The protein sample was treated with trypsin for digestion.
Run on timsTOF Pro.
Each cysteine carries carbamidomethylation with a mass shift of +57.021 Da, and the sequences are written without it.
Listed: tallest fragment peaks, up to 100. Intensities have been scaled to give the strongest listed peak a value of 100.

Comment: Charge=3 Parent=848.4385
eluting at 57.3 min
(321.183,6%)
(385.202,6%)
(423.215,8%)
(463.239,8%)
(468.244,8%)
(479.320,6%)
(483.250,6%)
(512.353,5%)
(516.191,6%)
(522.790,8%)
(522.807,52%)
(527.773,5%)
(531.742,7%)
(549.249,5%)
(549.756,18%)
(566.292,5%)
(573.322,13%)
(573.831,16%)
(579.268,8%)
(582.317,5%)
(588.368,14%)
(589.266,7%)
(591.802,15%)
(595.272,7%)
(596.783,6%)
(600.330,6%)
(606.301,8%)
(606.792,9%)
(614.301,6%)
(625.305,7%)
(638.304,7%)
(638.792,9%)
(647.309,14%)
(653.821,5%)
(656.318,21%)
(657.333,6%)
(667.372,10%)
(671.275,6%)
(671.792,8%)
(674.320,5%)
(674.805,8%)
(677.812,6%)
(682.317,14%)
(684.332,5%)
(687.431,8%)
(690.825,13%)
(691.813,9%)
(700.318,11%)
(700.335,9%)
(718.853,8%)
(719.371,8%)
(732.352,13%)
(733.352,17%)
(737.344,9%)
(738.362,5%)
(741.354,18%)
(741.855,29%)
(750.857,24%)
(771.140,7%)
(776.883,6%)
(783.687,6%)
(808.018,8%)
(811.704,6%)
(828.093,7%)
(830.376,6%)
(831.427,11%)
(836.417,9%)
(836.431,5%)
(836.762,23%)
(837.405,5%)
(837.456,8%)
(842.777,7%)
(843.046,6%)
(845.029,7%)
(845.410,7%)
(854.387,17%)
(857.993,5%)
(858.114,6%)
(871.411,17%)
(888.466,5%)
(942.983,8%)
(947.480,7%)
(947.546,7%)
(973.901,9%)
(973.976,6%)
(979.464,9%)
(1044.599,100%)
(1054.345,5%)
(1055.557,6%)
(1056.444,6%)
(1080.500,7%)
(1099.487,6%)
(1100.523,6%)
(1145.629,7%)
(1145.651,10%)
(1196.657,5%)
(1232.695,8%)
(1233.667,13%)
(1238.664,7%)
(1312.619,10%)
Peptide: QKVEEQEPELTSTPNFVVEVIK
Estimated confidence: 90%
Calculated monoisotopic mass: 2542.3166 Da
Share of listed intensity explained: 37%
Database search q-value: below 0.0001
Peak annotations: 468.244: b4-NH3, 516.191: int(EEQE), 522.807: y9^2+, 549.249: b9^2+, 573.322: y10^2+, 596.783: b10-H2O^2+, 614.301: b5, 647.309: b11-H2O^2+, 656.318: b11^2+, 667.372: y12^2+, 690.825: b12-H2O^2+, 741.354: b13-H2O^2+, 741.855: b13-NH3^2+, 842.777: precursor-NH3^3+, 854.387: b7-NH3, 871.411: b7, 947.546: y8, 1044.599: y9, 1080.500: b9-NH3, 1145.651: y10, 1232.695: y11